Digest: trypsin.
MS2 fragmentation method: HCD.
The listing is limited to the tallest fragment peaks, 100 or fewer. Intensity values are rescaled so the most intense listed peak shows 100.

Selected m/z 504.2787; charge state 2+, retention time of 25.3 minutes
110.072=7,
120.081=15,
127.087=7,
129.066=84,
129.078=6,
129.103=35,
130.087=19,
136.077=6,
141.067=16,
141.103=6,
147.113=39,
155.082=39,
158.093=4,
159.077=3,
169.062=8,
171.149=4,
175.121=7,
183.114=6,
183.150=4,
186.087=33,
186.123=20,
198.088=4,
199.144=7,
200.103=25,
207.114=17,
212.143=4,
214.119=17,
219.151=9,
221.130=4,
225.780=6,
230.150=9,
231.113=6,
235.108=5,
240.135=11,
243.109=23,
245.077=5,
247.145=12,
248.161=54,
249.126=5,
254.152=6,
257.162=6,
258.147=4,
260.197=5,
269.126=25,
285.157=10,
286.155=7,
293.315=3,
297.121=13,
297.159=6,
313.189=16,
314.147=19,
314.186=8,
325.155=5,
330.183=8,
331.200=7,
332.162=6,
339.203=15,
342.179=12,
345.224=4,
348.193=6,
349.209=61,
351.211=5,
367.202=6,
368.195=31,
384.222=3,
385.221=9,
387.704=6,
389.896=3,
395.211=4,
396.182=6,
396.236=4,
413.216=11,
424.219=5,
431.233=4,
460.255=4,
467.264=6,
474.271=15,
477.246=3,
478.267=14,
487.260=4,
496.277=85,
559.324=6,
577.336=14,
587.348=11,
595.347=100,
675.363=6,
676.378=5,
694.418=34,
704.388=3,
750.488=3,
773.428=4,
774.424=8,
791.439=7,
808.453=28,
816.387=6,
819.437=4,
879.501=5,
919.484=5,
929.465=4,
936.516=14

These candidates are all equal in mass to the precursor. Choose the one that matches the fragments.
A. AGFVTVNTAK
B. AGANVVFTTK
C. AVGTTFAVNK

The answer is B. Count of matched b and y ions: 4 for A, 13 for B and 2 for C.

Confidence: confident
Matched peaks:
mz,ion
120.081,Imm-F
129.066,b(2)
129.103,y(1)-H2O
130.087,y(1)-NH3
147.113,y(1)
158.093,internal AN-CO
171.149,internal VV-CO
186.087,internal AN
186.123,internal NV-CO
199.144,internal VV
200.103,b(3)
214.119,internal NV
219.151,internal VF-CO
221.130,internal FT-CO
230.150,y(2)-H2O
231.113,internal FT-H2O
243.109,internal GAN
247.145,internal VF
248.161,y(2)
249.126,internal FT
285.157,internal ANV
297.121,b(4)-NH3
313.189,internal NVV
314.147,b(4)
330.183,internal VFT-H2O
331.200,y(3)-H2O
342.179,internal GANV
348.193,internal VFT
349.209,y(3)
385.221,a(5)
413.216,b(5)
460.255,y(9)-NH3++
478.267,y(4)-H2O
496.277,y(4)
577.336,y(5)-H2O
595.347,y(5)
694.418,y(6)
791.439,y(7)-NH3
808.453,y(7)
879.501,y(8)
919.484,y(9)-NH3
936.516,y(9)